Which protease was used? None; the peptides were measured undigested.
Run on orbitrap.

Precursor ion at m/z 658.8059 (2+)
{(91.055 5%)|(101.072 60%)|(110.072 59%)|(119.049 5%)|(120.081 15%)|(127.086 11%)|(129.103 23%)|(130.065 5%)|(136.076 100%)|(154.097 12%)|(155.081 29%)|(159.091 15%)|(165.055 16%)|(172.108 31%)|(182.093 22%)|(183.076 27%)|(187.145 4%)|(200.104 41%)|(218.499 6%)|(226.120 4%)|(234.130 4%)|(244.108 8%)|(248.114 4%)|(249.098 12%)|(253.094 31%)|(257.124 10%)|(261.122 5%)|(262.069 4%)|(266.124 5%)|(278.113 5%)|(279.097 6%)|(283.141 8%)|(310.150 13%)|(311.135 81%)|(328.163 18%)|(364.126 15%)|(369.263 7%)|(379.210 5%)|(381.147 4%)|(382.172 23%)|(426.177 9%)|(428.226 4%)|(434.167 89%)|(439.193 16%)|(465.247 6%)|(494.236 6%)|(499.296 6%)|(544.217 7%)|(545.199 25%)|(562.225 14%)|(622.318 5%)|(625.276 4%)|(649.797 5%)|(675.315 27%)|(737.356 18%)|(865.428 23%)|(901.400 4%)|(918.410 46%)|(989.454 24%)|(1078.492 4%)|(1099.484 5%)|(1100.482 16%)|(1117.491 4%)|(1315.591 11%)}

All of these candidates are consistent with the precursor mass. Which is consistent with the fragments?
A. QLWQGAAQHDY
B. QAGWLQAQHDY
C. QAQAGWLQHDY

C, QAQAGWLQHDY.

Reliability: confident, 99%
What each peak is:
mz,ion
101.072,a1
110.072,Imm-H
136.076,Imm-Y
159.091,Imm-W
172.108,a2
182.093,b2-H2O
183.076,b2-NH3
200.104,b2
244.108,int(GW)
253.094,int(HD)
257.124,int(QAG)
266.124,int(QH)
279.097,y2-H2O
310.150,b3-H2O
311.135,b3-NH3
328.163,b3
379.210,int(LQH)
382.172,b4-NH3
434.167,y3
439.193,b5-NH3
494.236,int(LQHD)
544.217,y4-H2O
545.199,y4-NH3
562.225,y4
625.276,b6-NH3
649.797,prec-H2O++
675.315,y5
865.428,b8-H2O
901.400,y7-NH3
918.410,y7
989.454,y8
1099.484,y9-H2O
1100.482,y9-NH3
1117.491,y9